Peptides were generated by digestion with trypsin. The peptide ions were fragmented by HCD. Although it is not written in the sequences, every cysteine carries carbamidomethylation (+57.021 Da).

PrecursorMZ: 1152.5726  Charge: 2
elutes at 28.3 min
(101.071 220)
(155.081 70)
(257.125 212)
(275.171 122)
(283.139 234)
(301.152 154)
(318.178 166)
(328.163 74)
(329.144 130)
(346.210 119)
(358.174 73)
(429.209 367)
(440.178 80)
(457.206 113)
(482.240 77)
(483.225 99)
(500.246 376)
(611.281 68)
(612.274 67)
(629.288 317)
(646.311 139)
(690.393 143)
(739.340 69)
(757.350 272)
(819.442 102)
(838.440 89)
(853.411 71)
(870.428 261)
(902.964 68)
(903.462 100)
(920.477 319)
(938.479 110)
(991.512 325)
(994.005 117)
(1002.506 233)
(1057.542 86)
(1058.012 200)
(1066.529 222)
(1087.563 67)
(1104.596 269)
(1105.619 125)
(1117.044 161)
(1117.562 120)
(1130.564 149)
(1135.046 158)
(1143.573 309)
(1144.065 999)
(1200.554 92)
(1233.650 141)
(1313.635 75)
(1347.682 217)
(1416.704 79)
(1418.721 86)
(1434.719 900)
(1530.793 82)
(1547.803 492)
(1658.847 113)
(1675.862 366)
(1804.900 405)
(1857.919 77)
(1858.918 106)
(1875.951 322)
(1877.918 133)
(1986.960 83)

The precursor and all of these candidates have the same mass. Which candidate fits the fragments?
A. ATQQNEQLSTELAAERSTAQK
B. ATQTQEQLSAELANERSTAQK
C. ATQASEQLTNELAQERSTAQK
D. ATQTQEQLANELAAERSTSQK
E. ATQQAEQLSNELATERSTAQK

(E)

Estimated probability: 0.99
Peak annotations: 101.071 -> imm(Q), 155.081 -> b2-H2O, 257.125 -> int QQ, 275.171 -> y2, 283.139 -> b3-H2O, 301.152 -> b3, 328.163 -> int QQA, 329.144 -> int QAE, 346.210 -> y3, 358.174 -> int TQQ, 429.209 -> b4, 457.206 -> int QQAE, 482.240 -> b5-H2O, 483.225 -> b5-NH3, 500.246 -> b5, 611.281 -> b6-H2O, 612.274 -> b6-NH3, 629.288 -> b6, 690.393 -> y6, 739.340 -> b7-H2O, 757.350 -> b7, 819.442 -> y7, 838.440 -> y15 2+, 853.411 -> b8-NH3, 870.428 -> b8, 902.964 -> y16 2+, 903.462 -> y8-NH3, 920.477 -> y8, 938.479 -> y17 2+, 991.512 -> y9, 994.005 -> y18-NH3 2+, 1002.506 -> y18 2+, 1057.542 -> y19-H2O 2+, 1058.012 -> y19-NH3 2+, 1066.529 -> y19 2+, 1087.563 -> y10-NH3, 1104.596 -> y10, 1117.044 -> y20 2+, 1143.573 -> parent-H2O 2+, 1144.065 -> parent-NH3 2+, 1200.554 -> b11, 1233.650 -> y11, 1313.635 -> b12, 1347.682 -> y12, 1416.704 -> y13-H2O, 1434.719 -> y13, 1530.793 -> y14-NH3, 1547.803 -> y14, 1658.847 -> y15-NH3, 1675.862 -> y15, 1804.900 -> y16, 1857.919 -> b17, 1858.918 -> y17-NH3, 1875.951 -> y17, 1986.960 -> y18-NH3